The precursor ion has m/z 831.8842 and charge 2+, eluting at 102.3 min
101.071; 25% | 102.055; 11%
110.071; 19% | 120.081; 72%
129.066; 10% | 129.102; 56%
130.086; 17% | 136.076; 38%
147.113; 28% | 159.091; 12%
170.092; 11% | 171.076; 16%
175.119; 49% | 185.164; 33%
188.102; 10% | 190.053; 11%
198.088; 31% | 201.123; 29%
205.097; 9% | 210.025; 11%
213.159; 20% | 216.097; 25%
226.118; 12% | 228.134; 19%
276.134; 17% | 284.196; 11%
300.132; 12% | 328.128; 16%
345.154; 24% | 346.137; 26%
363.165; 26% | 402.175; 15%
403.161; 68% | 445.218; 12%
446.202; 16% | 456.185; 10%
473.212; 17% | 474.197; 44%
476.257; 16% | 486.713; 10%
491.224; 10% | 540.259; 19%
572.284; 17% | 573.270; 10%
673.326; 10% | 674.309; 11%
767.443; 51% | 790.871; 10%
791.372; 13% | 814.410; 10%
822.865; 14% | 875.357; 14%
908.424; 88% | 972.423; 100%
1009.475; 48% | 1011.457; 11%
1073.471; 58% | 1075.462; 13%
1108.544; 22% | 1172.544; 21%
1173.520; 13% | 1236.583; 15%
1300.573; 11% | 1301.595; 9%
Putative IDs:
* QSFGAVTPGYDFM[+15.9949]AR 0.99
Modifications: oxidation on M13 | Molecular formula: C74H107N19O23S | Precursor error: +1.8 ppm | Protein: Patatin-like phospholipase domain-containing protein 4 (PNPLA4, P41247) | Protein positions: 76-90 | Organism: Homo sapiens | Order not shown by the fragments: Q1-S2, G4-A5, P8-D11, F12-A14
Annotated peaks:
* 101.07 = a1+
* 120.08 = Imm-F
* 129.07 = int GA
* 136.08 = Imm-Y
* 175.12 = y1+
* 188.10 = a2+
* 198.09 = b2-H2O+
* 201.12 = int VT
* 205.10 = int FG
* 216.10 = b2+
* 228.13 = int GAV
* 276.13 = int FGA
* 345.15 = b3-H2O+
* 346.14 = b3-NH3+
* 363.17 = b3+
* 402.18 = b4-H2O+
* 403.16 = b4-NH3+
* 473.21 = b5-H2O+
* 474.20 = b5-NH3+
* 476.26 = y4-CH4SO+
* 486.71 = y8++
* 491.22 = b5+
* 540.26 = y4+
* 572.28 = b6-H2O+
* 573.27 = b6-NH3+
* 673.33 = b7-H2O+
* 674.31 = b7-NH3+
* 908.42 = y8-CH4SO+
* 972.42 = y8+
* 1009.48 = y9-CH4SO+
* 1073.47 = y9+
* 1108.54 = y10-CH4SO+
* 1172.54 = y10+

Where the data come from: Sample from Homo sapiens. Experimental condition: strain: primary erythroid progenitor (CFU-E) cells; material: whole cell lysate; clinical group: healthy donor; treatment: unstimulated, growth factor deprived; method: label-free LC-MS/MS, Q Exactive. The digesting enzyme was trypsin. Fragment ions were generated by HCD.